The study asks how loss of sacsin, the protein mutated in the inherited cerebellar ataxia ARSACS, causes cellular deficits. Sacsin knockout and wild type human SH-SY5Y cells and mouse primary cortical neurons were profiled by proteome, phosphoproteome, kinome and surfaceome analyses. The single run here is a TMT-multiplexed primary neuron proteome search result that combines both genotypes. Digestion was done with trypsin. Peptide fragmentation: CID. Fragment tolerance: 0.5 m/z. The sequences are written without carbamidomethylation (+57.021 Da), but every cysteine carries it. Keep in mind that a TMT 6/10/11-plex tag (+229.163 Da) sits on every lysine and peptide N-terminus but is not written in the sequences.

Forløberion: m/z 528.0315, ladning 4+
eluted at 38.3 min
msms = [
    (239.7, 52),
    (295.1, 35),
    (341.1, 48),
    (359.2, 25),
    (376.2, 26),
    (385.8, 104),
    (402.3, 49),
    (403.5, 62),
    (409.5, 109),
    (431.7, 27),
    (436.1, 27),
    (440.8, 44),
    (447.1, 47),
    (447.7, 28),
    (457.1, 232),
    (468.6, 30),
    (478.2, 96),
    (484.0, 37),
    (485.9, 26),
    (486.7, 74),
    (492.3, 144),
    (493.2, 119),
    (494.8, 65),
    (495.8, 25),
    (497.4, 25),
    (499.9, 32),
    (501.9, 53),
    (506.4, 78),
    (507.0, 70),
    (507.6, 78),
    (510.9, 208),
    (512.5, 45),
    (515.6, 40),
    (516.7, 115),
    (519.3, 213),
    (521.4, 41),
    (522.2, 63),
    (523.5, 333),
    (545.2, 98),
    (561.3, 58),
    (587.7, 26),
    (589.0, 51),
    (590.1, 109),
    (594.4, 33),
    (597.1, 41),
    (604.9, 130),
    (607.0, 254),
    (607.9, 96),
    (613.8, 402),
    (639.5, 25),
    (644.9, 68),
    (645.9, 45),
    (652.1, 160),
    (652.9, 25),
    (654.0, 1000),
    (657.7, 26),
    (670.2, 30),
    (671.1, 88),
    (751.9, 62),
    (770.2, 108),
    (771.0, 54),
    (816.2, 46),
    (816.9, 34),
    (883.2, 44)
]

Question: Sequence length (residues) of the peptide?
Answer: 17 amino acid residues.

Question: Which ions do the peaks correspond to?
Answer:
* 341.1 = y3
* 385.8 = b5 2+
* 409.5 = y11 3+
* 478.2 = y4
* 510.9 = b7 2+
* 523.5 = precursor-H2O 4+
* 545.2 = y10 2+
* 590.1 = b14 3+ or y5-NH3
* 607.0 = y5
* 607.9 = y5 iso1
* 613.8 = y11 2+
* 652.1 = b16 3+
* 654.0 = b10 2+
* 670.2 = y12 2+
* 671.1 = b4
* 770.2 = b5
* 771.0 = b5 iso1
* 883.2 = b6

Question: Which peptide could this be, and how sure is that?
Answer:
  VEVNVIHTANPVEHANH: confident, 99%

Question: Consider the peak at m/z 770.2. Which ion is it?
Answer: The m/z 770.2 peak is b5, meaning the first 5 residues (VEVNV), charge 1+.

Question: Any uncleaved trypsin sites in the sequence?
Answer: The peptide contains none.

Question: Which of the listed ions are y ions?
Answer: y3, y4, y5, y10, y11 and y12.